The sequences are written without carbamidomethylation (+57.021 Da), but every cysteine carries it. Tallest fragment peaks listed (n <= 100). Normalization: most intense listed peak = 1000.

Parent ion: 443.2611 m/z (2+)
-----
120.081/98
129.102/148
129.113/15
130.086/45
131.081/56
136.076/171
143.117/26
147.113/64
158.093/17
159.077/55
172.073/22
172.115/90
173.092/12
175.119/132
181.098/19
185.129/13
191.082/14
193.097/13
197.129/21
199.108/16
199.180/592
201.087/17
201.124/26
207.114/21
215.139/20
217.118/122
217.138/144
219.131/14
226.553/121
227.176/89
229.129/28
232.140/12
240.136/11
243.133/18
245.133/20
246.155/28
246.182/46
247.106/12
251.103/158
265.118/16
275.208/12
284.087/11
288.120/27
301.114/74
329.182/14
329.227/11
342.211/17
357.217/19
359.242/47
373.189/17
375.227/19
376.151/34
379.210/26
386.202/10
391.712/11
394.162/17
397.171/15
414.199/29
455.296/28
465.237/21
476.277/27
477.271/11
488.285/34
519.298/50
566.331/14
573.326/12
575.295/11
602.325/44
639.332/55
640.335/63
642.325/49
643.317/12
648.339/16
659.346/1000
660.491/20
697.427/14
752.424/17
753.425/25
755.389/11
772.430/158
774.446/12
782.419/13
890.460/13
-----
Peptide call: LIGNEIAR (confidence 0.99)
PTMs: none; Elemental formula: C38H68N12O12; Calculated mass: 884.5080 Da; Precursor error: -0.4 ppm; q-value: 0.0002; Order not fixed by the main ion series: none
What each peak is:
| m/z | ion |
|---|---|
| 129.11 | immonium R |
| 158.09 | y1-NH3 |
| 172.07 | internal GN |
| 175.12 | y1 |
| 185.13 | internal IA |
| 199.18 | a2 |
| 215.14 | internal EI-CO |
| 227.18 | b2 |
| 229.13 | y2-NH3 |
| 243.13 | internal EI |
| 246.16 | y2 |
| 301.11 | internal GNE |
| 342.21 | y3-NH3 |
| 359.24 | y3 |
| 414.20 | internal IGNE |
| 488.29 | y4 |
| 602.33 | y5 |
| 642.33 | y6-NH3 |
| 659.35 | y6 |
| 772.43 | y7 |

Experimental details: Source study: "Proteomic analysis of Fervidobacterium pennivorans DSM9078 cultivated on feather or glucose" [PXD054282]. Biological source: Fervidobacterium pennivorans DSM 9078. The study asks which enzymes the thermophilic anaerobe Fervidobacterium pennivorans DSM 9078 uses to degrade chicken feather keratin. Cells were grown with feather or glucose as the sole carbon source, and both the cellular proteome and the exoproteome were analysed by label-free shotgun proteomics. Sample details: strain: DSM 9078; genome: CP003260. Protein digestion was performed with trypsin. The instrument in this experiment was Orbitrap Exploris 480.